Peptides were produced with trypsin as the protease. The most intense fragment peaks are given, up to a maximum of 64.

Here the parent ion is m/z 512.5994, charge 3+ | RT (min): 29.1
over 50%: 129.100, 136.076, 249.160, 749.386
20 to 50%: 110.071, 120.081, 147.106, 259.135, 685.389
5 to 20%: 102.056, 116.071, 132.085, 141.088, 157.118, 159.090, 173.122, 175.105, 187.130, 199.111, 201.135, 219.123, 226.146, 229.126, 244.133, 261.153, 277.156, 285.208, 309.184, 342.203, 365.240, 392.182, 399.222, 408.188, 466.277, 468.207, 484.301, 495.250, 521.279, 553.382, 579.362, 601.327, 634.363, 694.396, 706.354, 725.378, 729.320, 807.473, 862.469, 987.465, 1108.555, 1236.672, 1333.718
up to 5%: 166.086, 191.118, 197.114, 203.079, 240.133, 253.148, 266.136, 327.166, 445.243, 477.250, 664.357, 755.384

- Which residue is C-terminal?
  Arginine (R).

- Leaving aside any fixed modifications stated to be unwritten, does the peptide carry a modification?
  None.

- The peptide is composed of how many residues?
  The peptide is 12 residues long.

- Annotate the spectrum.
  y3	466.277
y4	579.362
y6	807.473
y9	1236.672
y10	1333.718
b6	729.320
immonium Y	136.076
immonium W	159.090

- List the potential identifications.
  DSPKWDLDLYKR
How sure: almost certain, 99%
Could also be: none found

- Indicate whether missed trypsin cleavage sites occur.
  Missed after K4 and K11; count 2.

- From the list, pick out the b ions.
  b6.

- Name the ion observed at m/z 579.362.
  m/z 579.362 is identified as y4, representing the last 4 residues (LYKR), charge 1+.

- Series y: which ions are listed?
  y3, y4, y6, y9 and y10.